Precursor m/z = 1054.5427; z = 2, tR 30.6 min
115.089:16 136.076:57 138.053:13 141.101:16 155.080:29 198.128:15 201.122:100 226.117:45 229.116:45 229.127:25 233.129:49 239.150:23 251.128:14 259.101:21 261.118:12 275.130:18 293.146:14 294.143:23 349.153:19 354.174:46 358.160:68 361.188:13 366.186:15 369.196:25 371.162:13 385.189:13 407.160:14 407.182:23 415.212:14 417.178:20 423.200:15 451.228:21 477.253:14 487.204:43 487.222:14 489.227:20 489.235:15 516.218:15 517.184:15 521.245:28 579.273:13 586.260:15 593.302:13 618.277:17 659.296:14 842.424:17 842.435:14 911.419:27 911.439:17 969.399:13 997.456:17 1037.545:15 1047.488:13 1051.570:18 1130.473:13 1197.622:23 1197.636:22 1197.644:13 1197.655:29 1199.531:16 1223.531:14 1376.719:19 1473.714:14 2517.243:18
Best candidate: DLEEVKQKVQPYLDEFQ, probability 99%
Molecular formula: C95H146N22O32; Calculated mass: 2107.0474 Da; Explained intensity: 33%; Cleavages seen: 7 of 16; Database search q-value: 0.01; Species: Bos taurus; Precursor neutral mass: 2107.071 Da
Labelled peaks:
  136.076 imm Y
  201.122 a(2)
  229.116 b(2)
  294.143 y(2)
  358.160 b(3)
  477.253 b(8)-NH3 2+
  487.204 b(4)
  489.235 internal PYLD
  586.260 b(5)
  618.277 internal PYLDE
  842.424 b(7)
  911.419 y(7)
  1051.570 b(9)-H2O
  1197.644 b(10)

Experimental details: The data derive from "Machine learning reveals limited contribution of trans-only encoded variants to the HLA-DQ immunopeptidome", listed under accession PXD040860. The sample material stems from Homo sapiens. Experimental condition: run type: fraction series; strain: IHW09004; material: HLA-homozygous B lymphoblastoid cells; medium: RPMI with 15% fetal bovine serum and sodium pyruvate; extract: HLA-DQ-bound peptides (SPVL3 antibody affinity eluate); fraction: RP-HPLC fraction 24. Protease digestion: not performed. MS/MS acquired on TripleTOF 5600.